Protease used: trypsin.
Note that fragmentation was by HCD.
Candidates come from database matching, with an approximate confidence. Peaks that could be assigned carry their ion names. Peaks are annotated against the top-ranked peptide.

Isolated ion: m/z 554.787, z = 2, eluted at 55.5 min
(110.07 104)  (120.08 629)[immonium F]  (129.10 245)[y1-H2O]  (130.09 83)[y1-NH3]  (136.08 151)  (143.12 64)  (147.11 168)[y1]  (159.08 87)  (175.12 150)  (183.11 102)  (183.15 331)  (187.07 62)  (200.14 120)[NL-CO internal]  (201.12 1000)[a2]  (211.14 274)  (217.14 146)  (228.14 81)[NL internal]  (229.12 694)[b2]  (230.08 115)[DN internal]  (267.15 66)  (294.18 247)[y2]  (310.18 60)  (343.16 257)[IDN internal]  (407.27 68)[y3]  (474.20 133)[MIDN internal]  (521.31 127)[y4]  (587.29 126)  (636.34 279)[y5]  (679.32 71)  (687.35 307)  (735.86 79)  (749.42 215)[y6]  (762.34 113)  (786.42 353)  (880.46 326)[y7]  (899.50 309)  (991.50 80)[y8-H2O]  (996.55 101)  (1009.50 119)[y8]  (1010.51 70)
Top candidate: VEMIDNLFK
Assignment confidence: low, 50%
Competing matches: VEMIDNIFK (low, 50%)
The I/L forms fit the peaks equally well.
Measured neutral mass: 1107.559 Da
Likely also present: LPLVTYFTR, 2+, precursor 555.32. Ions: y1 175.12, b2 211.14, y5 687.35, y6 786.42, y7 899.50, y8 996.55